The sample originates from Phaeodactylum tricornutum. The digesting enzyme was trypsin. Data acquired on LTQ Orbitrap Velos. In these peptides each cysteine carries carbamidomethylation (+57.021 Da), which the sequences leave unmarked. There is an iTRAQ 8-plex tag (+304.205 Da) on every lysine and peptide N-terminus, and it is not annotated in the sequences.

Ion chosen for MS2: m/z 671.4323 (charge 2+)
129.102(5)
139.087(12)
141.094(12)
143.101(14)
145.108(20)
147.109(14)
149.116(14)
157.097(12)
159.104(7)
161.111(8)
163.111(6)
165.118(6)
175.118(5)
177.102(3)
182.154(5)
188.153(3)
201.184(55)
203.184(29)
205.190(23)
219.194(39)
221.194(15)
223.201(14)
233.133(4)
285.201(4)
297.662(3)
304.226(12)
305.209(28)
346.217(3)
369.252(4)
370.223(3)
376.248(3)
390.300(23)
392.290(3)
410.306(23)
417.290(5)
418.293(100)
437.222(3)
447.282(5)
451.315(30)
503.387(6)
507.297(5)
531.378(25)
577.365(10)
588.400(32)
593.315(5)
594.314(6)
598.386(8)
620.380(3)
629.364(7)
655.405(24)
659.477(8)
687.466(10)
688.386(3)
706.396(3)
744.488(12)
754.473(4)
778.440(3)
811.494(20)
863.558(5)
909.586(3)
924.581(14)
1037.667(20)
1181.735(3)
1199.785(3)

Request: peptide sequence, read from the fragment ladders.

The precursor m/z of 671.4323 at charge 2+ translates to a neutral mass of 1340.850 Da.

For the y series, read from the C-terminus and start from water plus a proton (19.018):
y1 451.315: +432.297 = K(+304.21)
y2 598.386: +147.071 = F
y3 655.405: +57.019 = G
y4 754.473: +99.068 = V
y5 811.494: +57.021 = G
y6 924.581: +113.087 = L/I
From the last y ion to the intact peptide (MH+): 417.28 = L/I with the terminal +304.21

The b series goes from the N-terminus, and its starting value is a proton (1.007):
b1 418.293: +417.286 = L/I with the terminal +304.21
b2 531.378: +113.085 = L/I
b3 588.400: +57.022 = G
b4 687.466: +99.066 = V
b5 744.488: +57.022 = G
The whole peptide (MH+ - H2O) lies 579.36 above the last b ion, matching a gap, perhaps F + K(+304.21)

The peptide comes out as LIGVGFK, calculated mass 1340.864 Da. Note that the steps do not separate L from I.

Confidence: 90%
Labelled peaks: 451.32 y1 | 598.39 y2 | 655.41 y3 | 754.47 y4 | 811.49 y5 | 924.58 y6 | 418.29 b1 | 531.38 b2 | 588.40 b3 | 687.47 b4 | 744.49 b5 | 390.30 a1 | 503.39 a2 | 659.48 a4 | 305.21 whole tag